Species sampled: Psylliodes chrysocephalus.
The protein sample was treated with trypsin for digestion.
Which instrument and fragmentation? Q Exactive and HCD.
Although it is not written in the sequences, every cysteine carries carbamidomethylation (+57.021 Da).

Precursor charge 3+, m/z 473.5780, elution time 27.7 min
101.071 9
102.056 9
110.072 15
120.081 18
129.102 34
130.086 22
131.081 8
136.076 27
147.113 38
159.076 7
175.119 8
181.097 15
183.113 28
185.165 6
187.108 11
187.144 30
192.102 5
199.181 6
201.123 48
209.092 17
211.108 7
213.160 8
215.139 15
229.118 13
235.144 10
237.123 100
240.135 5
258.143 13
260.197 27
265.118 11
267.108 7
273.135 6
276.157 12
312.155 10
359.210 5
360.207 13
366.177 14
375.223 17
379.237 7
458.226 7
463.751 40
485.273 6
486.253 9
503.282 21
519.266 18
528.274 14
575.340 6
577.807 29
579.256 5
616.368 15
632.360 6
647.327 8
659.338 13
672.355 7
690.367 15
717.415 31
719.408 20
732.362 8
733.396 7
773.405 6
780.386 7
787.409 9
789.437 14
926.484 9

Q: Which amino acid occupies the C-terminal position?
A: Lysine, K.

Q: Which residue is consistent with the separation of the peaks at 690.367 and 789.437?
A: Delta = 99.070; match: valine (V) (residue mass 99.068).

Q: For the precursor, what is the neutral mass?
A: Subtract 1.00728 from the m/z and multiply the result by 3: 1417.712 Da.

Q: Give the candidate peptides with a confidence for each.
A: {"TYVEHVDSLVEK": 0.99}

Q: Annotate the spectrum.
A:
| m/z | ion |
|---|---|
| 147.113 | y1 |
| 276.157 | y2 |
| 375.223 | y3 |
| 575.340 | y5 |
| 690.367 | y6 |
| 789.437 | y7 |
| 463.751 | y8^2 |
| 528.274 | y9^2 |
| 577.807 | y10^2 |
| 659.338 | y11^2 |
| 265.118 | b2 |
| 129.102 | y1-H2O |
| 130.086 | y1-NH3 |
| 258.143 | y2-H2O |
| 672.355 | y6-H2O |
| 519.266 | y9-H2O^2 |
| 237.123 | a2 |
| 183.113 | int. SL-H2O |
| 185.165 | int. LV-CO |
| 201.123 | int. SL |
| 211.108 | int. VE-H2O |
| 213.160 | int. LV |
| 229.118 | int. VE |
| 267.108 | int. EH |
| 366.177 | int. VEH |
| 102.056 | Imm-E |
| 110.072 | Imm-H |
| 136.076 | Imm-Y |

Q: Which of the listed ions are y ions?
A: y1, y2, y3, y5, y6, y7, y8, y9, y10 and y11.

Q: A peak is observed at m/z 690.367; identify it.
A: It is y6 at m/z 690.367: the last 6 residues (DSLVEK), charge 1+.

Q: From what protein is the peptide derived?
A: Uncharacterized protein (PSYICH_LOCUS12095, A0A9P0D055), residues 140 to 151.